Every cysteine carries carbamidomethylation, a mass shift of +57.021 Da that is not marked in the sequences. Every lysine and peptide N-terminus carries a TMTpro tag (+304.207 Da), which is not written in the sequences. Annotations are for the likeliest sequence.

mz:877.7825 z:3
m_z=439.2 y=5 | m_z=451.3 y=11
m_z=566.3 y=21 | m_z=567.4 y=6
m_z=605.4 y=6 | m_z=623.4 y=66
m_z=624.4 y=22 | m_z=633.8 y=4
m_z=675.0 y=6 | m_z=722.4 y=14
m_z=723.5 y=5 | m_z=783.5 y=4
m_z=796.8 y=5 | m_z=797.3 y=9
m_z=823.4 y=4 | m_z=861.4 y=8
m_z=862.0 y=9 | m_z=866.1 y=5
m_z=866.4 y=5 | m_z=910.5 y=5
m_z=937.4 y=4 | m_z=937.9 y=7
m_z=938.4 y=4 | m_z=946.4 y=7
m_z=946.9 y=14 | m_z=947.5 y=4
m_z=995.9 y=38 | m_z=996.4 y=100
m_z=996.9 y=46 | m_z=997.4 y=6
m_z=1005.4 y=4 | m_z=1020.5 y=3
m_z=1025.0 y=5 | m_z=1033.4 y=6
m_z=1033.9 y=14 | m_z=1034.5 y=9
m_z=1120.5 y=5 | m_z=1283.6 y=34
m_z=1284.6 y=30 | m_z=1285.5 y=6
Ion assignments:
- 996.4: y15++
- 623.4: y3
- 995.9: b15-H2O++
- 1283.6: b8
- 1284.6: b8 isotope
- 624.4: y3 isotope
- 566.3: y2
- 722.4: y4
- 1033.9: b16++
- 451.3: y1
- 797.3: b11++
- 861.4: b12++
- 946.4: b14-H2O++
- 675.0: y10++
- 567.4: y2 isotope
- 605.4: y3-H2O
- 723.5: y4 isotope
- 910.5: y6
- 1120.5: b7
- 823.4: y5
Peptide: YGDSEYTYPVIESTVGDK (0.99)
Molecular formula: C106[13C]14H181N21[15N]4O40 | Precursor error: +0.3 ppm | Share of listed intensity explained: 72% | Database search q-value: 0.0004 | Organism: Streptomyces formicae

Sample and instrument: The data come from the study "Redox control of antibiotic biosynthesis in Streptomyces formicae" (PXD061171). Species sampled: Streptomyces formicae. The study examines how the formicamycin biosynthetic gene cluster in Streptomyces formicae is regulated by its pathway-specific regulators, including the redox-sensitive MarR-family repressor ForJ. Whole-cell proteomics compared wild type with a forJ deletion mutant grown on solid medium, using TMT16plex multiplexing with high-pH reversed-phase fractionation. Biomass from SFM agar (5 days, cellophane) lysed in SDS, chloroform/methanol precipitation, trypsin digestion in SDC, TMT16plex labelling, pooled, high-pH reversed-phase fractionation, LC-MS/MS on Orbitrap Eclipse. The sample: material: whole-cell biomass; medium: SFM agar; time: 5 days growth. Proteins were digested with trypsin. Fragmentation by CID; spectra measured on Orbitrap Eclipse. Fragment m/z values are accurate only to about 0.5.